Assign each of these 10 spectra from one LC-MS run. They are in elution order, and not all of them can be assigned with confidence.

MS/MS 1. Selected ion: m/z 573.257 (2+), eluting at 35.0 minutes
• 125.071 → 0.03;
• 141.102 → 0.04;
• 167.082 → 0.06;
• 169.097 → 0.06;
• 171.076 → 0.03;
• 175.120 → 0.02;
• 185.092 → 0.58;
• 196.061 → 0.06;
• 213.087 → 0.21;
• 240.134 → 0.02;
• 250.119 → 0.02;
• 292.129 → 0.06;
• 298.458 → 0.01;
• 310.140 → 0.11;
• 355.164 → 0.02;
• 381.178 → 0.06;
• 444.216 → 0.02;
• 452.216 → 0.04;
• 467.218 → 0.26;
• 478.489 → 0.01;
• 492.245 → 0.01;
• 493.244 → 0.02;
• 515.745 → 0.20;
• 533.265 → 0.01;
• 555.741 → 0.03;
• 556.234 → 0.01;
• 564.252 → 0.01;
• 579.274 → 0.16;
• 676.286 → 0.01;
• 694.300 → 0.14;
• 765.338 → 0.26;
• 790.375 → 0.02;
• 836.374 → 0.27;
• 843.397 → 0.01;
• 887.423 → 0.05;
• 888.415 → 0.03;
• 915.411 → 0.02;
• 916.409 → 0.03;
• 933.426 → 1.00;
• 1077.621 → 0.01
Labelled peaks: 933.426 -> y9, 185.092 -> a2, 836.374 -> y8, 765.338 -> y7, 467.218 -> y9++, 213.087 -> b2, 515.745 -> y10++, 579.274 -> y5, 694.300 -> y6, 310.140 -> b3, 292.129 -> b3-H2O, 169.097 -> int. PA, 381.178 -> b4, 452.216 -> b5, 141.102 -> int. PA-CO, 916.409 -> y9-NH3, 240.134 -> int. PAA, 175.120 -> y1, 355.164 -> int. PAAD, 915.411 -> y9-H2O, 564.252 -> precursor-H2O++, 492.245 -> y4, 676.286 -> y6-H2O
ID: DPPAADSTTS(+27.99)R
Assignment confidence: possible, 45%
Alternatives: DPPAADST(+27.99)TSR [unlikely, 20%]; DPPAADSTT(+27.99)SR [unlikely, 20%]
Same sequence; the site is what is uncertain.

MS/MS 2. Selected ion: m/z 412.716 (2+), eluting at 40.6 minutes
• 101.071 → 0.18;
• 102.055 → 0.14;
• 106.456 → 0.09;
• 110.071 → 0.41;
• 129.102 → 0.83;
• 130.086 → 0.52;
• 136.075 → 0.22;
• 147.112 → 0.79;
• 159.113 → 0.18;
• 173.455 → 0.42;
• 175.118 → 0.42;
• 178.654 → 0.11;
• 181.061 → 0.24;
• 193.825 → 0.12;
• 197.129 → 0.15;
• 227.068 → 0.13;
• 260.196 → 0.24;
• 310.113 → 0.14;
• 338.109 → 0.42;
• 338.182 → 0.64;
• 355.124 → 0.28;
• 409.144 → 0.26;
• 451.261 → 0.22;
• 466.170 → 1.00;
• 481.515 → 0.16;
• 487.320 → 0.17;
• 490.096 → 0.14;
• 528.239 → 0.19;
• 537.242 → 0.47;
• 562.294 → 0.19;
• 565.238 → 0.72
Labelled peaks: 466.170 -> b5, 129.102 -> y1-H2O, 147.112 -> y1, 565.238 -> b6, 130.086 -> y1-NH3, 537.242 -> a6, 338.109 -> b3, 110.071 -> immonium H, 409.144 -> b4, 260.196 -> y2, 487.320 -> y5, 310.113 -> a3
ID: (+27.99)-GDHAGVLK
Assignment confidence: probable, 85%
Modifications: formylation on the N-terminus
Theoretical neutral mass: 823.4188 Da
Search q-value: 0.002
From protein: Fascin (Fscn1, Q61553)
Taxon: Mus musculus

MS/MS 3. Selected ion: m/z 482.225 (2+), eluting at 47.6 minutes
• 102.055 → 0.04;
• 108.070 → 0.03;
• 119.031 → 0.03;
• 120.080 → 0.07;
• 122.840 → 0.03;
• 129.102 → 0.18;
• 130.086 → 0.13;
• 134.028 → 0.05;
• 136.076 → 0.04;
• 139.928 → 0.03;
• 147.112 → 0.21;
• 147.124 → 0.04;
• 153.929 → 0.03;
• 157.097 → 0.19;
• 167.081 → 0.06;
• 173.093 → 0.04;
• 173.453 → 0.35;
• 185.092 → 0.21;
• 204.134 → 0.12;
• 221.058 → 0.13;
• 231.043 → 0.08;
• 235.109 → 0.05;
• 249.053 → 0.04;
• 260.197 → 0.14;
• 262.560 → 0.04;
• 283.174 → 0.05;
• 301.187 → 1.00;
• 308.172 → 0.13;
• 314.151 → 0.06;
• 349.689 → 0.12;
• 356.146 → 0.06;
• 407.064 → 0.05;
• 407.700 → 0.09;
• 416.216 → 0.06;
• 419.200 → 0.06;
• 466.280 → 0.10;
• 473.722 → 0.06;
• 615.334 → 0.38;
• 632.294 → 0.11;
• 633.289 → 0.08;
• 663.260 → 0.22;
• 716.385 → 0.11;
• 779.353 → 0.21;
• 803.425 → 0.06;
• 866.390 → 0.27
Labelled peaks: 301.187 -> y3, 866.390 -> y8, 663.260 -> b6, 779.353 -> y7, 185.092 -> b2, 147.112 -> y1, 157.097 -> a2, 129.102 -> y1-H2O, 130.086 -> y1-NH3, 204.134 -> y2, 632.294 -> y6, 120.080 -> immonium F, 314.151 -> b3-H2O, 416.216 -> y4, 167.081 -> b2-H2O, 283.174 -> y3-H2O, 235.109 -> int. SF, 102.055 -> immonium E
ID: PSFSEDPGK
Assignment confidence: confident, 99%
Modifications: none
Theoretical neutral mass: 962.4345 Da
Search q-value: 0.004

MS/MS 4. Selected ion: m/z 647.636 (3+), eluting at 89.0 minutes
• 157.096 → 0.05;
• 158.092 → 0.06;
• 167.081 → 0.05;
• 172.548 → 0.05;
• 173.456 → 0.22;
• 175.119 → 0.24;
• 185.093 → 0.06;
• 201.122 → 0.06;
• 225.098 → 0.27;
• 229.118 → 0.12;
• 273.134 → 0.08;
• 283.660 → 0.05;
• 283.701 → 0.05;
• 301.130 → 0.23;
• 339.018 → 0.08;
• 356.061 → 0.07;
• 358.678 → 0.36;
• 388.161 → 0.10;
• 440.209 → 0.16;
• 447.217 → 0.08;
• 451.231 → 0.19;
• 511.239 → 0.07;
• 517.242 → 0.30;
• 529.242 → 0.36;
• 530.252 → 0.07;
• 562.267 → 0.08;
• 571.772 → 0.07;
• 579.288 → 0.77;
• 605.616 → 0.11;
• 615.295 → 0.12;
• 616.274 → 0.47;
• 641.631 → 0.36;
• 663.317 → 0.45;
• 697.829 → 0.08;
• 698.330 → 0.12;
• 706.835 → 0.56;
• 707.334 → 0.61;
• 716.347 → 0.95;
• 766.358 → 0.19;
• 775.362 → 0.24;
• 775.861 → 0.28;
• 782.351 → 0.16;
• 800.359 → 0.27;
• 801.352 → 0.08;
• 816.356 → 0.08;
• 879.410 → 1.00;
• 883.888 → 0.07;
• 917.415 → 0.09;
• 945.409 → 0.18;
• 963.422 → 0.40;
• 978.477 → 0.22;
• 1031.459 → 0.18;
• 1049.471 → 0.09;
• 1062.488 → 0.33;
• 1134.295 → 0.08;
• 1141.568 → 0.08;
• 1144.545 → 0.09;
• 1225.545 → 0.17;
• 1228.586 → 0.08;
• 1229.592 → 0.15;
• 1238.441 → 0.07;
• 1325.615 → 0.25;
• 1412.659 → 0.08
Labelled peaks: 879.410 -> y6, 716.347 -> y5, 579.288 -> y4, 707.334 -> y11++ iso1, 706.835 -> y11++, 616.274 -> b5, 663.317 -> y10++, 963.422 -> b8, 641.631 -> precursor-H2O+++, 529.242 -> b4, 358.678 -> y5++, 1062.488 -> b9, 517.242 -> y12+++, 775.861 -> y12++ iso1, 800.359 -> b7, 225.098 -> int. HS, 1325.615 -> y10, 775.362 -> y12++, 175.119 -> y1, 301.130 -> int. YH, 978.477 -> y7, 451.231 -> y3, 766.358 -> y12-H2O++, 945.409 -> b8-H2O, 1225.545 -> b10, 782.351 -> b7-H2O, 440.209 -> y6++, 698.330 -> y5-H2O, 229.118 -> b2, 388.161 -> int. YHS, 697.829 -> y11-H2O++, 273.134 -> int. YH-CO, 562.267 -> y4-NH3, 1228.586 -> y9, 1412.659 -> y11, 883.888 -> b14++, 158.092 -> y1-NH3, 201.122 -> a2, 185.093 -> int. SP, 167.081 -> int. SP-H2O, 157.096 -> int. SP-CO
ID: (+27.99)-VTYHSPSYVYHQFER
Assignment confidence: likely, 70%
Alternatives: VT(+27.99)YHSPSYVYHQFER [unlikely, 15%]
Same sequence; the site is what is uncertain.

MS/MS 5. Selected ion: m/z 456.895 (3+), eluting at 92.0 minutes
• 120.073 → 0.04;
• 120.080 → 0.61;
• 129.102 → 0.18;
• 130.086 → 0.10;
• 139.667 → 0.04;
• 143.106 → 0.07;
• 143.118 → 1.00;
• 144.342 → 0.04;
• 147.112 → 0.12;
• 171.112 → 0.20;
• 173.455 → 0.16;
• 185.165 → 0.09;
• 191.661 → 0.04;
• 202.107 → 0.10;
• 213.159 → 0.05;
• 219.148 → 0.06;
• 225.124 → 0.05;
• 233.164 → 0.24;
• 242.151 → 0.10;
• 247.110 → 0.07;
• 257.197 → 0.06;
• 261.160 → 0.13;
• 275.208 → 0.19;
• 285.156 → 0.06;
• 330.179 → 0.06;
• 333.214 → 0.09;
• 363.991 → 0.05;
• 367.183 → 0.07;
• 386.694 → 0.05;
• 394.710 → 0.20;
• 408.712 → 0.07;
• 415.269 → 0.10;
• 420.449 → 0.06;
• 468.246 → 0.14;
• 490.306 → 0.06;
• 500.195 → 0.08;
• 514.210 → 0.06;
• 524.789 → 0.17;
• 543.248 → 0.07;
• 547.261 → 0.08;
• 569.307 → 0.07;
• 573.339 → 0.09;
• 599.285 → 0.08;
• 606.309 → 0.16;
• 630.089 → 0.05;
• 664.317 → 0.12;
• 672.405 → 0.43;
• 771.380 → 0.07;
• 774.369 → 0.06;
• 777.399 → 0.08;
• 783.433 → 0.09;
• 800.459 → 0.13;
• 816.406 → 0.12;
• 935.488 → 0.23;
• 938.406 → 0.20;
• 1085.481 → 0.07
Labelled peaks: 143.118 -> a2, 120.080 -> immonium F, 938.406 -> y7, 171.112 -> b2, 129.102 -> y1-H2O, 147.112 -> y1, 664.317 -> y5, 130.086 -> y1-NH3, 333.214 -> y2, 777.399 -> y6, 543.248 -> y8++, 1085.481 -> y8
ID: AVLFC(+58.01)LSEDK(+58.01)K
Assignment confidence: possible, 40%

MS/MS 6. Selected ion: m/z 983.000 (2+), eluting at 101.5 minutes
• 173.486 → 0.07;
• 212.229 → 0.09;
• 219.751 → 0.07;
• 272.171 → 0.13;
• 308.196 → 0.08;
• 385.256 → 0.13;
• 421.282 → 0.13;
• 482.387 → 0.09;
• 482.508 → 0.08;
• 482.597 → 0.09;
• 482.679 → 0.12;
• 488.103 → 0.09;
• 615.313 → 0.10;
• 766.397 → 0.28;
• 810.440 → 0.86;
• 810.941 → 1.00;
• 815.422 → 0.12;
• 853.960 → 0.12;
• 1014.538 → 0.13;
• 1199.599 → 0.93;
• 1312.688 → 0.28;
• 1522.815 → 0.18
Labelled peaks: 810.941 -> y15++ iso1, 1199.599 -> y11, 810.440 -> y15++, 766.397 -> b7, 1312.688 -> y12, 1522.815 -> y14, 421.282 -> int. PPLI, 385.256 -> y3, 272.171 -> y2, 1014.538 -> y9, 853.960 -> y16++, 815.422 -> y7, 615.313 -> y5, 308.196 -> int. PPL
ID: EESPPLIGQQATVS(+27.99)DIPR
Assignment confidence: probable, 85%
Modifications: formylation on S14
Theoretical neutral mass: 1963.9851 Da
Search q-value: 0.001
From protein: Fibronectin (Fn1, P11276)
Taxon: Mus musculus

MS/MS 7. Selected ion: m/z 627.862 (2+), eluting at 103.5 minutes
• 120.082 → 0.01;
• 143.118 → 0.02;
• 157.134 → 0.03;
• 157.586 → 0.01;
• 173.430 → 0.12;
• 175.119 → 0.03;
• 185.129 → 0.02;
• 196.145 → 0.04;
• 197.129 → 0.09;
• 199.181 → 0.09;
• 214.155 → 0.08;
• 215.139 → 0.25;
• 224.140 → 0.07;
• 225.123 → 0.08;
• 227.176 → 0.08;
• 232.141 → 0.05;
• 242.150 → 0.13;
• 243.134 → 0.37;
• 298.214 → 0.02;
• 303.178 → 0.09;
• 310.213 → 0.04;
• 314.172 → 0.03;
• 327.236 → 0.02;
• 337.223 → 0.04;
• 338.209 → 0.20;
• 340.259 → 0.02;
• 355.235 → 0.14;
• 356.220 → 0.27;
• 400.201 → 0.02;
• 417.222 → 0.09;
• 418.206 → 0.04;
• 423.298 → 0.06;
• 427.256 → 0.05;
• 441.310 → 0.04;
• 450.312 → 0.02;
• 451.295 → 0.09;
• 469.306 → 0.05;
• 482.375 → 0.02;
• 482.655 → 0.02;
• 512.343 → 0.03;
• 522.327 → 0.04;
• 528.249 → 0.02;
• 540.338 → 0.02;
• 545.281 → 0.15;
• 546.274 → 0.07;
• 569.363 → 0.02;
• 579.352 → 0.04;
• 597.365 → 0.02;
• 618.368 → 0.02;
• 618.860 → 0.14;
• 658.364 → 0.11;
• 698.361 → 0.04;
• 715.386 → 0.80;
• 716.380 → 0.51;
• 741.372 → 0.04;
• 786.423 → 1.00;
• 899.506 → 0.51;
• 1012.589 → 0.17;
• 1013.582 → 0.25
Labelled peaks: 786.423 -> y8, 715.386 -> y7, 899.506 -> y9, 243.134 -> b2, 356.220 -> b3, 215.139 -> a2, 338.209 -> b3-H2O, 1012.589 -> y10, 545.281 -> y5, 618.860 -> precursor-H2O++, 355.235 -> int. LLAG, 242.150 -> int. LQ, 658.364 -> y6, 303.178 -> y3, 417.222 -> y4, 451.295 -> b4-H2O, 199.181 -> int. LL-CO, 227.176 -> int. LL, 214.155 -> int. LQ-CO, 225.123 -> b2-H2O, 232.141 -> y2, 469.306 -> b4, 522.327 -> b5-H2O, 441.310 -> a4, 698.361 -> y7-NH3, 579.352 -> b6-H2O, 175.119 -> y1, 512.343 -> a5, 157.134 -> int. LA-CO, 597.365 -> b6, 528.249 -> y5-NH3, 340.259 -> int. LLL, 298.214 -> int. LLA, 569.363 -> a6, 540.338 -> b5, 185.129 -> int. LA
ID: Q(+0.98)LLLAGLQNAGR
Assignment confidence: confident, 98%
Modifications: deamidation on Q1
Theoretical neutral mass: 1253.7092 Da
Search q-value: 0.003

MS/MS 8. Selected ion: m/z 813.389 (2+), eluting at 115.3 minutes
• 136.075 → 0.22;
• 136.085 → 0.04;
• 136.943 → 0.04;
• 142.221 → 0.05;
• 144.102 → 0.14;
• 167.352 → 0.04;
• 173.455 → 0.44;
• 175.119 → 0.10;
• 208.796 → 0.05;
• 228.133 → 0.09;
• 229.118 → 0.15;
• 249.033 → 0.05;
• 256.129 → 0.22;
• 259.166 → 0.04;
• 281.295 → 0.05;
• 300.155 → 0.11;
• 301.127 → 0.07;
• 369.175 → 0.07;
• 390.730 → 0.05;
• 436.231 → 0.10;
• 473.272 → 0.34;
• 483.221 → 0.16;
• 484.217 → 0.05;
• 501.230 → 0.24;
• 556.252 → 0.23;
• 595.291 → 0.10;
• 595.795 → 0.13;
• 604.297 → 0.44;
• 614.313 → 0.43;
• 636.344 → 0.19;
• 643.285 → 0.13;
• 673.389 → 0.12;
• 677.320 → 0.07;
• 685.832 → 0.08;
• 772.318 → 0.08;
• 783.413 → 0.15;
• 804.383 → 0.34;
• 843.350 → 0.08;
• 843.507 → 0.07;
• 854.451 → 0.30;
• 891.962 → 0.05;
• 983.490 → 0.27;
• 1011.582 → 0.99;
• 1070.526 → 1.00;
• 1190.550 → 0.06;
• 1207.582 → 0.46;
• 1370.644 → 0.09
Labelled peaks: 1070.526 -> y9, 1207.582 -> y10, 604.297 -> y10++, 804.383 -> precursor-H2O++, 854.451 -> y7, 983.490 -> y8, 556.252 -> b4, 256.129 -> b2, 136.075 -> immonium Y, 636.344 -> y5, 783.413 -> y6, 643.285 -> b5, 595.795 -> y10-H2O++ iso1, 595.291 -> y10-H2O++, 175.119 -> y1, 436.231 -> y3, 1370.644 -> y11, 228.133 -> a2, 685.832 -> y11++, 772.318 -> b6, 677.320 -> y11-NH3++, 301.127 -> int. YH, 1190.550 -> b10
ID: (+27.99)-NLYHSEAFSINFR
Assignment confidence: probable, 85%
Modifications: formylation on the N-terminus
Theoretical neutral mass: 1624.7634 Da
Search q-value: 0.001
From protein: Alpha-1-antiproteinase (SERPINA1, P34955)
Taxon: Bos taurus

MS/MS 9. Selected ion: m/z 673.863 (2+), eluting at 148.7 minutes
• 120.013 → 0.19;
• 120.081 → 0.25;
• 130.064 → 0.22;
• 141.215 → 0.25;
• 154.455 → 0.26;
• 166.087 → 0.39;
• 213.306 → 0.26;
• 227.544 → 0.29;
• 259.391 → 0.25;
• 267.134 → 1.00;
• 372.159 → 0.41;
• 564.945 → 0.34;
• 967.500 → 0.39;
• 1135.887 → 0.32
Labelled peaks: 267.134 -> y2, 372.159 -> b3, 967.500 -> b8, 166.087 -> y1, 120.081 -> immonium F
ID: C(+58.01)PLLKPWALTF
Assignment confidence: probable, 90%
Modifications: carboxymethylation on C1
Theoretical neutral mass: 1345.7104 Da
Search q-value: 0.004

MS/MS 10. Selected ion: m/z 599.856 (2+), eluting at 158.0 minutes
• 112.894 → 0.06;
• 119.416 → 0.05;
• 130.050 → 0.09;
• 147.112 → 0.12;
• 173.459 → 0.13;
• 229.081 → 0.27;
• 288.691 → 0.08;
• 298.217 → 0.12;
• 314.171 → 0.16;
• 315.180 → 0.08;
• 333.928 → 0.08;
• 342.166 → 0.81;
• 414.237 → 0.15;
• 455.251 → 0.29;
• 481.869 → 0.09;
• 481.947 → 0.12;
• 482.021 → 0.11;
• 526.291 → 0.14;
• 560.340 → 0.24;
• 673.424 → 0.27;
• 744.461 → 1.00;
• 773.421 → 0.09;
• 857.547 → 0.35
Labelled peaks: 744.461 -> y7, 342.166 -> b3, 857.547 -> y8, 455.251 -> b4, 673.424 -> y6, 229.081 -> b2, 560.340 -> y5, 314.171 -> a3, 414.237 -> int. ALTQ, 526.291 -> b5, 147.112 -> y1
ID: (+27.99)-AELIALTQALK
Assignment confidence: probable, 90%
Modifications: formylation on the N-terminus
Theoretical neutral mass: 1197.6969 Da
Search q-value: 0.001

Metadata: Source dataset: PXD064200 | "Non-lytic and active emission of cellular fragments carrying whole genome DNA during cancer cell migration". Species sampled: Mus musculus. Enzyme used for proteolysis: trypsin. Instrument: Orbitrap Fusion.